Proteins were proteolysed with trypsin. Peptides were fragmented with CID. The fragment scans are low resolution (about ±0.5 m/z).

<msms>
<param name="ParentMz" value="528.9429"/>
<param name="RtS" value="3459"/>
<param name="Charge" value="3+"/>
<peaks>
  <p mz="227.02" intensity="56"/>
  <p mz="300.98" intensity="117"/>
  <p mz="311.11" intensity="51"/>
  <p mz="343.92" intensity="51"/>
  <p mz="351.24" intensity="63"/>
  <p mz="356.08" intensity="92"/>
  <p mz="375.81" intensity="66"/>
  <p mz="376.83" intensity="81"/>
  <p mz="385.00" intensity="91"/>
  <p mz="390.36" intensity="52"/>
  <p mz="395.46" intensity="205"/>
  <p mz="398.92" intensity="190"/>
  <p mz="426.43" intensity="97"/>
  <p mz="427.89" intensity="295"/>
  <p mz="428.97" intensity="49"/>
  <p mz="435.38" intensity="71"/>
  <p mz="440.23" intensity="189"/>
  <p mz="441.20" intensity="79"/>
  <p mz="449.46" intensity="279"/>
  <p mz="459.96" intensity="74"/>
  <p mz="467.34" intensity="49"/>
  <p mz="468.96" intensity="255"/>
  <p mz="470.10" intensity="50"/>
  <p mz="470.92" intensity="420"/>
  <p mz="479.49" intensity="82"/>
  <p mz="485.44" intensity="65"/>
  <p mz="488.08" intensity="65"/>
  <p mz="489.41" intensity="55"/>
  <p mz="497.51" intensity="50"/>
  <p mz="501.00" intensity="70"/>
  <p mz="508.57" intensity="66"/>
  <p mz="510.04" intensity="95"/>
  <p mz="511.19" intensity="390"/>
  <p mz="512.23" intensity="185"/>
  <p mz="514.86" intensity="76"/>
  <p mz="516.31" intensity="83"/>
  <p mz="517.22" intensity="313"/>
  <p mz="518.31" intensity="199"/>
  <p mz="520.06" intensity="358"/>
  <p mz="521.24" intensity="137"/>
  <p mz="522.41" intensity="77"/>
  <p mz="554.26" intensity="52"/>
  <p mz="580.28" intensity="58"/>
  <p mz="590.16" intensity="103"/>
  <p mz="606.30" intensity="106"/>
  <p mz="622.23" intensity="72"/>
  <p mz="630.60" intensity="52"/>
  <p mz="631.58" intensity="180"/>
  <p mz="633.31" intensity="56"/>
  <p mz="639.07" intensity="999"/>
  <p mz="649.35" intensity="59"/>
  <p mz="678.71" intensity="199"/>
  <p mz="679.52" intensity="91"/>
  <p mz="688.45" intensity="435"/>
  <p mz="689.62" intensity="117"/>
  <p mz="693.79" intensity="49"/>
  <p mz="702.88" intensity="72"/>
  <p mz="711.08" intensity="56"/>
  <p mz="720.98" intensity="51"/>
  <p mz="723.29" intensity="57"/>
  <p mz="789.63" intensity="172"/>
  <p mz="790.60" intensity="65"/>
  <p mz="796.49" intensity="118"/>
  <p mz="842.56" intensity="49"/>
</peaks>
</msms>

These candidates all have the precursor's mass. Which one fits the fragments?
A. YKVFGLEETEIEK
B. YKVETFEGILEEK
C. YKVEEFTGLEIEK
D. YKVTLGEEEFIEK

Answer C: YKVEEFTGLEIEK.

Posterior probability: 0.99
Fragment ions:
ion	m/z
y7^2+	395.46
b6^2+	398.92
b7^2+	449.46
y8^2+ or b8-18^2+	468.96
b4	520.06
b4 iso1	521.24
y5	631.58
b5	649.35
y6	688.45
y6 iso1	689.62
y7	789.63
y7 iso1	790.60
b6	796.49